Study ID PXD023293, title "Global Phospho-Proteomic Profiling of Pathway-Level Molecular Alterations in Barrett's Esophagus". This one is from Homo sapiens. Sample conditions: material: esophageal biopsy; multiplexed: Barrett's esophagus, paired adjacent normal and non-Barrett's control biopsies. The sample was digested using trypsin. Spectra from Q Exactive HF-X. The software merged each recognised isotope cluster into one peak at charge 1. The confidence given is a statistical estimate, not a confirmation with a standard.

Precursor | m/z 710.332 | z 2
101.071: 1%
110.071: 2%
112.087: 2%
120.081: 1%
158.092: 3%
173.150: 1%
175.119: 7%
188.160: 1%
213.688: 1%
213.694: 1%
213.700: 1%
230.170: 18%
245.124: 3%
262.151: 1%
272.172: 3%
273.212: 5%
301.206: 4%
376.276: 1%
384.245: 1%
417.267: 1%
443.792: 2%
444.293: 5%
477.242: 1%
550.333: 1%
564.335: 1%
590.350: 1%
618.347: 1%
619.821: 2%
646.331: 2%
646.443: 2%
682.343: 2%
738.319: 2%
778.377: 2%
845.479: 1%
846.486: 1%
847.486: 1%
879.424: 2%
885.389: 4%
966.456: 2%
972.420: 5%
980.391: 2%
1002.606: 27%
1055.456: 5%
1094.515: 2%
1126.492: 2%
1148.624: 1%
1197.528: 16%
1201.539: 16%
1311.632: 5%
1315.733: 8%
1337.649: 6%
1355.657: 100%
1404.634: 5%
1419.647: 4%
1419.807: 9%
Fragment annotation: y1 +R (175.119); y2 +S (262.151); y4 +SQ (477.242); y6 +C[Carbamidomethyl]T (738.319); y7 +F (885.389); y8 +S (972.420); b1 +[TMT6plex]-A (301.206); b4 +M[Oxidation]SF (682.343); y1-NH3 (158.092); y2-NH3 (245.124); y9-CH4SO (1055.456); b2-CH4SO (384.245); b4-CH4SO (618.347); b5-CH4SO (778.377); b6-CH4SO (879.424); b7-CH4SO (966.456); b8-CH4SO (1094.515); a1 (273.212); p (1419.647); imm. Q (101.071); imm. R-NH3 (112.087); imm. F (120.081); intact tag (230.170)
Assignment: [TMT6plex]-AM[Oxidation]SFC[Carbamidomethyl]TSQSR [0.90]
Mods: a TMT 6/10/11-plex tag on the N-terminus, oxidation on M2 and carbamidomethylation on C5
Elemental formula: C54[13C]4H95N16[15N]O20S2
Matched intensity: 25%
Cleavages seen: 7 of 9
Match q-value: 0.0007
Protein match: Alpha-2-macroglobulin-like protein 1 (A2ML1, A8K2U0)
Protein positions: 765-774
Taxon: Homo sapiens
Observed mass: 1418.649 Da
Order taken from the database: C5-T6, S7-Q8